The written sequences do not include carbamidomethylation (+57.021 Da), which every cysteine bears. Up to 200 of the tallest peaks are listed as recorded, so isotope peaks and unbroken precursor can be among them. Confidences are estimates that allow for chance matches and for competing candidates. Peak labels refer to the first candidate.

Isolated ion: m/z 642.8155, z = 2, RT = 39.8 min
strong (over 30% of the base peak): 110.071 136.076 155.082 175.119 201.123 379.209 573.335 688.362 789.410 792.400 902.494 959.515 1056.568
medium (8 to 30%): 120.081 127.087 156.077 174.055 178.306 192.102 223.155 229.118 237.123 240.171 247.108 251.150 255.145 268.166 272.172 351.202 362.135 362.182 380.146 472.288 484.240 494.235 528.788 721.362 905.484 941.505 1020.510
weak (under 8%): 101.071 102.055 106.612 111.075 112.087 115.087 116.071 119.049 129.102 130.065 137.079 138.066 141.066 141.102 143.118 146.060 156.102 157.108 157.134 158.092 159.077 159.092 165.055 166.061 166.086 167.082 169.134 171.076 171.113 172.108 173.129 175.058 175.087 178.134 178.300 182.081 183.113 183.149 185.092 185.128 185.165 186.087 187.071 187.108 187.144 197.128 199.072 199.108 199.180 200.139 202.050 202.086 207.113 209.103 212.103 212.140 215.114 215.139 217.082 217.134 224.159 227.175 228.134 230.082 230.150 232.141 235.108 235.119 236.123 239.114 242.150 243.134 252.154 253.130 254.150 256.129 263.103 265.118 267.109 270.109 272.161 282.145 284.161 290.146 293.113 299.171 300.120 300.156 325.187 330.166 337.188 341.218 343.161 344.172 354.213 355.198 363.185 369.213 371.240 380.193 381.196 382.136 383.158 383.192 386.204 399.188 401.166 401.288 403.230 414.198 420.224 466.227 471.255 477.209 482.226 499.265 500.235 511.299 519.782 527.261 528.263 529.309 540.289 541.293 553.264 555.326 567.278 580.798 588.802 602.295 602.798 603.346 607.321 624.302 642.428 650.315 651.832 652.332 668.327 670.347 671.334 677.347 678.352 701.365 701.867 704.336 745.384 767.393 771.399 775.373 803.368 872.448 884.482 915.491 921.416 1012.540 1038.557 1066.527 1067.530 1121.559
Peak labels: {"175.119": "y1", "232.141": "y2", "379.209": "y3", "494.235": "y4", "607.321": "y5", "721.362": "y6", "792.400": "y7", "905.484": "y8", "1020.510": "y9", "1121.559": "y10", "265.118": "b2", "380.146": "b3", "157.108": "y1-18", "158.092": "y1-17", "215.114": "y2-17", "362.182": "y3-17", "477.209": "y4-17", "704.336": "y6-17", "775.373": "y7-17", "247.108": "b2-18", "362.135": "b3-18", "237.123": "a2", "299.171": "int IAN", "300.156": "int DIA", "330.166": "int TDI", "343.161": "int NID", "414.198": "int DIAN", "112.087": "Imm-R-17", "120.081": "Imm-F", "136.076": "Imm-Y", "137.079": "Imm-Y M+1", "363.185": "y3-17 M+1"}
Best match: YTDIANIDFGR
Conf.: 99%
Modifications: none
Elemental formula: C57H85N15O19
Calculated mass: 1283.6146 Da
Error: +1.4 ppm
Share of listed intensity explained: 23%
Cleavages seen: 10 of 10
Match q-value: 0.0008
Source protein: Uricase (O3P69_010338, A0AAW0TS19)
Position in protein: 274-284
Protein's organism: Scylla paramamosain
Measured neutral mass: 1283.616 Da
Residues the ladder does not order: none

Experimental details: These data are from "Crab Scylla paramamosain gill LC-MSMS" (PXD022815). Source species: Scylla paramamosain. Gill proteins extracted with 8 M urea and sonication, cleaned up, separated by SDS-PAGE in five fractions, in-gel trypsin digestion, fractions pooled; C18 nanoLC with 194 min gradient on Orbitrap Fusion Lumos, DDA HCD; MaxQuant LFQ. The peptides result from digestion with trypsin. Mass spectrometer: Orbitrap Fusion Lumos. Fragmentation method: HCD.